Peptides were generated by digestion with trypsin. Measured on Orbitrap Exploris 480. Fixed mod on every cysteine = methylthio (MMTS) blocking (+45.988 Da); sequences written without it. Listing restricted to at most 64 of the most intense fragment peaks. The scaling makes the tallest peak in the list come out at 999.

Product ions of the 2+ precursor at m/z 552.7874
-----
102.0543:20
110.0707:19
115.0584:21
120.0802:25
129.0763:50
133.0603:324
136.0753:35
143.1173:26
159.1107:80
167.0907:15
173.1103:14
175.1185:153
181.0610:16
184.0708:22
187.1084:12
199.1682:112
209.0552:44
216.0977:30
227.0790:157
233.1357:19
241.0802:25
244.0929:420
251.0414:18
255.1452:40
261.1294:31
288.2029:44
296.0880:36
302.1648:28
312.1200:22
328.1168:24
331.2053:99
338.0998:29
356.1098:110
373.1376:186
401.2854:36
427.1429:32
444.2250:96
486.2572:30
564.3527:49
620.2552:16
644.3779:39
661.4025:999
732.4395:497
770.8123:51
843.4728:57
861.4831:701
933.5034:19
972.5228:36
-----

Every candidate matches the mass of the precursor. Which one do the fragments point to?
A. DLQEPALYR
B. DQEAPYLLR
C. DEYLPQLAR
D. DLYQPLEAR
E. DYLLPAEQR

B: DQEAPYLLR.

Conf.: secure, 99%
Assigned peaks:
175.1185	y1
288.2029	y2
401.2854	y3
564.3527	y4
661.4025	y5
331.2053	y5^2
732.4395	y6
861.4831	y7
244.0929	b2
373.1376	b3
644.3779	y5-NH3
843.4728	y7-H2O
972.5228	y8-NH3
356.1098	b3-NH3
427.1429	b4-NH3
216.0977	a2
102.0543	immonium E
136.0753	immonium Y